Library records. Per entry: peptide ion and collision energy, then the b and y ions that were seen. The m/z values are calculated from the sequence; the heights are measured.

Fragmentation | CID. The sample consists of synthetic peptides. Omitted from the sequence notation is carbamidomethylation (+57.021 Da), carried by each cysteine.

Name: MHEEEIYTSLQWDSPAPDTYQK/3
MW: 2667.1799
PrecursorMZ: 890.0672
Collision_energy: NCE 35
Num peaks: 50
270.145 2 y4++
275.171 3 y2
328.621 3 b5++
376.185 3 y6++
385.163 5 b6++
398.149 5 b3
411.703 3 y7++
438.235 11 y3
460.230 16 y8++
466.695 5 b7++
503.746 8 y9++
517.218 5 b8++
527.192 3 b4
539.282 16 y4
560.734 10 b9++
617.276 8 b10++
654.309 26 y5
656.234 7 b5
681.306 16 b11++
718.328 28 y12++
751.362 100 y6
769.319 33 b6
774.870 41 y13++
818.386 25 y14++
822.399 18 y7
831.859 71 b13++
868.910 33 y15++
875.375 54 b14++
919.452 82 y8
923.901 3 b15++
932.382 21 b7
950.442 18 y16++
959.420 77 b16++
1006.484 54 y9
1007.946 33 b17++
1033.430 21 b8
1065.460 25 b18++
1115.984 23 b19++
1120.462 11 b9
1121.511 49 y10
1197.515 33 b20++
1200.547 7 y20++
1233.546 15 b10
1261.544 30 b21++
1307.590 28 y11
1361.604 20 b11
1435.649 10 y12
1547.683 3 b12
1662.710 3 b13
1749.742 5 b14

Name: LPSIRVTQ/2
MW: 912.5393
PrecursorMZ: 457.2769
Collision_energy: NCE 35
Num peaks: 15
147.076 3 y1
211.144 10 b2
248.124 2 y2
298.176 3 b3
352.208 3 y6++
384.242 2 b7++
400.735 100 y7++
411.260 2 b4
503.294 6 y4
567.361 1 b5
616.378 4 y5
666.430 5 b6
703.410 28 y6
767.477 8 b7
800.462 7 y7

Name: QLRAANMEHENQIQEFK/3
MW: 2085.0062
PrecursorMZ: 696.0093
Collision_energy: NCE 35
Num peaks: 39
270.666 8 b5++
276.145 7 y4++
294.181 27 y2
327.688 1 b6++
393.208 4 b7++
396.716 1 y6++
398.251 3 b3
423.224 9 y3
453.738 2 y7++
469.288 4 b4
518.259 9 y8++
526.259 33 b9++
540.325 6 b5
551.282 14 y4
586.788 43 y9++
590.780 23 b10++
647.802 20 b11++
651.310 9 y10++
654.368 16 b6
664.366 63 y5
711.831 38 b12++
768.373 40 b13++
773.851 4 y12++
785.409 8 b7
792.425 11 y6
809.370 5 y13++
832.402 31 b14++
844.888 4 y14++
896.923 100 b15++
906.468 56 y7
914.451 53 b8
922.939 2 y15++
970.458 29 b16++
979.481 4 y16++
1035.510 28 y8
1051.510 6 b9
1172.569 9 y9
1180.553 2 b10
1294.596 1 b11